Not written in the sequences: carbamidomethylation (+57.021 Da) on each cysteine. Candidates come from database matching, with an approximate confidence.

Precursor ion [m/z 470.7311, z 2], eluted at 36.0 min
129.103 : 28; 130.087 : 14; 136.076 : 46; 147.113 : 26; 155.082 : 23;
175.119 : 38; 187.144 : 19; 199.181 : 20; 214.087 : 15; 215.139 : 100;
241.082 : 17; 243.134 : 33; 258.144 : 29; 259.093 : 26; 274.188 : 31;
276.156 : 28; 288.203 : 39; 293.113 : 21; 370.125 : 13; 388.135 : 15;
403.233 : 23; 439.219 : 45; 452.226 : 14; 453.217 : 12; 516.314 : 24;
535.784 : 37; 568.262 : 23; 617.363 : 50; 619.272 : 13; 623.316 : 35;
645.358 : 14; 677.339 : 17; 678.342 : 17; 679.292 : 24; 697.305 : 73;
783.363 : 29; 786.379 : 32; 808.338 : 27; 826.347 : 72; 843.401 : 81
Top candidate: PGYGLYDR (99%)
Chemical formula: C43H61N11O13
Theoretical neutral mass: 939.4450 Da
Matched intensity: 21%
From protein: Mannonate dehydratase (uxuA, Q2RLC8)
Precursor neutral mass: 939.448 Da
Peak labels:
175.12	y1
623.32	y5
786.38	y6
843.40	y7
155.08	b2
136.08	immonium Y

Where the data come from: Sample origin: Moorella thermoacetica ATCC 39073. Recorded for this sample: strain: ATCC 39073. The sample was digested using trypsin. The spectra come from Orbitrap Fusion Lumos, and fragmentation was by HCD.